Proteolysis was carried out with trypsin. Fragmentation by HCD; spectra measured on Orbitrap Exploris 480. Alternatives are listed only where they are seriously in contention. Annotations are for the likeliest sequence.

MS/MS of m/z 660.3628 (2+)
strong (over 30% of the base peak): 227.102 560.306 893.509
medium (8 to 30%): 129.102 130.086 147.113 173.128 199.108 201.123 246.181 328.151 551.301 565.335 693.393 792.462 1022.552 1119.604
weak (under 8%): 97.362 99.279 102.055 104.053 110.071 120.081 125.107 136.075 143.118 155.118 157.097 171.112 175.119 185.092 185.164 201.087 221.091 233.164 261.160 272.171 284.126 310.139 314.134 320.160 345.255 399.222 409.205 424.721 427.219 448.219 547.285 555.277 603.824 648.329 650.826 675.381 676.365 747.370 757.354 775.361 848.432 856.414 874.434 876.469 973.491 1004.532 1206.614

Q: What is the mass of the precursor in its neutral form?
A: 1318.711 Da, found by subtracting 1.00728 from the m/z and multiplying the difference by 2.

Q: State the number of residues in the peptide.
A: Residue count: 12.

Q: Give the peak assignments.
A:
y1	147.113
y2	246.181
y5	565.335
y6	693.393
y7	792.462
y8	893.509
y9	1022.552
y10	1119.604
y10^2+	560.306
y11^2+	603.824
b2	201.123
b4	427.219
y1-H2O	129.102
y1-NH3	130.086
y6-NH3	676.365
y9-H2O	1004.532
y10-H2O^2+	551.301
b4-H2O	409.205
a2	173.128
a4	399.222
int. SP-CO	157.097
int. SP	185.092
int. PE-CO	199.108
int. GY	221.091
int. PE	227.102
int. PET-H2O	310.139
int. SPE	314.134
int. GYV	320.160
int. PET	328.151
int. VQGY	448.219
int. PETVQ	555.277
imm. E	102.055
imm. Y	136.075

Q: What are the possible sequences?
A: LSPETVQGYVVK
Chance of being right: 0.99